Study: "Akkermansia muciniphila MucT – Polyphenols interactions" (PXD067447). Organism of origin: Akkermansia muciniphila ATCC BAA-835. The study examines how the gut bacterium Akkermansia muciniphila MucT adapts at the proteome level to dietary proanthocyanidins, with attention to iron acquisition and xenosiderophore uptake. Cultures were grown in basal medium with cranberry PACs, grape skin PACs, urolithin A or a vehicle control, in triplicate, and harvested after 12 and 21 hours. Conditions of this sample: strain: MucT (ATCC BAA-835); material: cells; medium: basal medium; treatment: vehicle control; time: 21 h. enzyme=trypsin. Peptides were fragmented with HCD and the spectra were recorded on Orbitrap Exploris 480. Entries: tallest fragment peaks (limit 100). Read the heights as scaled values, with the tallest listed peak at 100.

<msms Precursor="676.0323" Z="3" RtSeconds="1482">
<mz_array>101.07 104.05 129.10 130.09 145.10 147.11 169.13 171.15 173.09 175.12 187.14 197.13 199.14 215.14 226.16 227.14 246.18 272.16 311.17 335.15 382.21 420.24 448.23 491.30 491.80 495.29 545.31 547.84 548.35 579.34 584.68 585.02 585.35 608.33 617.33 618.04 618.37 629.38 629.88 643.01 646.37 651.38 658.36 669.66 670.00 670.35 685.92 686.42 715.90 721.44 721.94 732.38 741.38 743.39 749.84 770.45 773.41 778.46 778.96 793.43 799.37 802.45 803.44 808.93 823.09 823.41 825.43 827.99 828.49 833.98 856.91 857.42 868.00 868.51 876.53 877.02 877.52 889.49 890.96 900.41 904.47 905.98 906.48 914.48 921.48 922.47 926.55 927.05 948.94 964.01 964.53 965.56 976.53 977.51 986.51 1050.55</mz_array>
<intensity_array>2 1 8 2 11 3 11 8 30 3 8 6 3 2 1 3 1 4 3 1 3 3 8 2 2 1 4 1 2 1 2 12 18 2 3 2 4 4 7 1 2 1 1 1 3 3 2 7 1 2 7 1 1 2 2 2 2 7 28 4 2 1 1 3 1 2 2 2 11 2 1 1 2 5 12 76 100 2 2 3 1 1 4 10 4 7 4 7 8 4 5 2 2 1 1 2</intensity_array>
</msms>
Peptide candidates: {"VVGGRYGLSSKEFTPAMVK": "strong, 90%"}
Mods: none
Theoretical neutral mass: 2025.0717 Da
Cleavages seen: 12 of 18
Protein: Pyruvate flavodoxin/ferredoxin oxidoreductase domain protein (Amuc_0799, B2UQ98)
Observed mass: 2025.075 Da
Order not fixed by the main ion series: G3-L8, P15-A16
Fragment matches: 147.11 y1, 246.18 y2, 545.31 y5, 646.37 y6, 793.43 y7, 922.47 y8, 914.48 y17²⁺, 964.01 y18²⁺, 643.01 y18³⁺, 199.14 b2, 802.45 b8, 889.49 b9, 976.53 b10, 617.33 b12²⁺, 825.43 b16²⁺, 890.96 b17²⁺, 129.10 y1-H2O, 130.09 y1-NH3, 904.47 y8-H2O, 608.33 b12-H2O²⁺, 732.38 b14-H2O²⁺, 171.15 a2, 670.35 prec-NH3³⁺, 104.05 immonium M